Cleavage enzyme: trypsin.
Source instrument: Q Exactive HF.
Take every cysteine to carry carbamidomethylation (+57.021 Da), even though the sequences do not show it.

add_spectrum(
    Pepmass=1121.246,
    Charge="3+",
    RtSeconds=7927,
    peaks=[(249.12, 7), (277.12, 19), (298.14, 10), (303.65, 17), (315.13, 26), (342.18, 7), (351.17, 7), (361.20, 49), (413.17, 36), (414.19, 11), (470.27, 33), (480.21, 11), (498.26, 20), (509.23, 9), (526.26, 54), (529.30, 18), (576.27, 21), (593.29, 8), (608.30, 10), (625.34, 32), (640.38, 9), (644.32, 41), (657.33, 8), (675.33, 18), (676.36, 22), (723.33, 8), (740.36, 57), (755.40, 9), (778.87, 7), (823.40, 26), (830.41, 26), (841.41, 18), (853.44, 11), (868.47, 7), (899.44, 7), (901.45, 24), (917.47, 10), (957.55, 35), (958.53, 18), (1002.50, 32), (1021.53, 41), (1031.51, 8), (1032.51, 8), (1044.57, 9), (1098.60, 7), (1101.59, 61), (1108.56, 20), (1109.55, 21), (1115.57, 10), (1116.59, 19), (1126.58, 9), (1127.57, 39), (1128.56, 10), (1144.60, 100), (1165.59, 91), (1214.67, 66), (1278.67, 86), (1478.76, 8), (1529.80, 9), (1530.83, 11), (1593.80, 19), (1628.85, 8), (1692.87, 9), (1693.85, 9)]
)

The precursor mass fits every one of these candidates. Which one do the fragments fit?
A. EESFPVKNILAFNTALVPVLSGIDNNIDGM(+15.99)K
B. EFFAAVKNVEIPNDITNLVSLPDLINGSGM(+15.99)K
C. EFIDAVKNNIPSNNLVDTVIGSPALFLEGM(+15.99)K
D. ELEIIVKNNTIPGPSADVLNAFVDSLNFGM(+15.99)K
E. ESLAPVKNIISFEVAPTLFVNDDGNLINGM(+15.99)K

Choice C, EFIDAVKNNIPSNNLVDTVIGSPALFLEGM(+15.99)K.

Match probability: 0.98
Annotation: y3 351.17, y4 480.21, y5 593.29, y6 740.36, y7 853.44, y9 1021.53, y10 1108.56, y11 1165.59, y12 1278.67, y14 1478.76, y15 1593.80, y16 1692.87, y21++ 1109.55, b2 277.12, b5 576.27, b6 675.33, b8 917.47, b9 1031.51, b10 1144.60, b14++ 778.87, b21++ 1127.57, y5-CH4SO 529.30, y6-CH4SO 676.36, y6-NH3 723.33, y10-CH4SO 1044.57, y11-CH4SO 1101.59, y12-CH4SO 1214.67, b6-H2O 657.33, b8-H2O 899.44, b10-H2O 1126.58, a2 249.12, a10 1116.59, prec-NH3+++ 1115.57, internal-PSNN 413.17, internal-KNNI 470.27, internal-PSNNL 526.26, b9 iso1 1032.51